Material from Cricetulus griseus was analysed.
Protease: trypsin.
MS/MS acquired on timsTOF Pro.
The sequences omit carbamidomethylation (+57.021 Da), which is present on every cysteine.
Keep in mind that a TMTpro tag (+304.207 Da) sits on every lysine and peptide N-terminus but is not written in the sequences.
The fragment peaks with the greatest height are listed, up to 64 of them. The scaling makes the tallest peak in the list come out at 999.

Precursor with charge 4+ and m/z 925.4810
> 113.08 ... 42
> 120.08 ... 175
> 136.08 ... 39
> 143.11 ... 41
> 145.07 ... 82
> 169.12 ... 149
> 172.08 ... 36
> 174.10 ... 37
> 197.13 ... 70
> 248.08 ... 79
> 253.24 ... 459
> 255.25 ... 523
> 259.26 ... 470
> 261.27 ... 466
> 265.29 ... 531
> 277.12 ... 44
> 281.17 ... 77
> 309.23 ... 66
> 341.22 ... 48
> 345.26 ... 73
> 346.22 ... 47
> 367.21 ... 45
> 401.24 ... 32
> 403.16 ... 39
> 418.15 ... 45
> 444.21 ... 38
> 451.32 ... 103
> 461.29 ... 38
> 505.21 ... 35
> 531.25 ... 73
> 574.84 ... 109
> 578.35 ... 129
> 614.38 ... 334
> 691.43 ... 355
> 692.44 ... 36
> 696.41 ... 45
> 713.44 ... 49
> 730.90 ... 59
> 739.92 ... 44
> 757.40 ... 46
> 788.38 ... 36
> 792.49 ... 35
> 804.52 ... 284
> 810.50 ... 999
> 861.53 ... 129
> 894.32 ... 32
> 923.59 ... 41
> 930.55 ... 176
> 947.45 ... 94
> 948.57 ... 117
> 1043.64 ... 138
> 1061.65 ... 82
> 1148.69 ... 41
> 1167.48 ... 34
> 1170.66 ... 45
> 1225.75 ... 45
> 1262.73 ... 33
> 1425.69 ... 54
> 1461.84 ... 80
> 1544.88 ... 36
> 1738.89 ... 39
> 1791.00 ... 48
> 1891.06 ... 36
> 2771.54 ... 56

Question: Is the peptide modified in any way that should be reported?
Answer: None.

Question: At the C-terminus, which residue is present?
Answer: K, that is, lysine.

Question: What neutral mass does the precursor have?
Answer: Neutral mass = 4 × (m/z − 1.00728) = 3697.895 Da.

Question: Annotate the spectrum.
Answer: 120.08 = immonium F, 197.13 = int. PV, 451.32 = y1, 578.35 = b3, 614.38 = y2, 691.43 = b4, 713.44 = y3, 804.52 = b5, 810.50 = y4, 861.53 = b6, 923.59 = y5, 930.55 = b7-H2O, 948.57 = b7, 1043.64 = b8-H2O, 1061.65 = b8, 1148.69 = b9, 1170.66 = y7, 1262.73 = b11

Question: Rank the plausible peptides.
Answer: SSVLLGSISGGTDIISCFMGQNSCIPVYK (confidence 99%)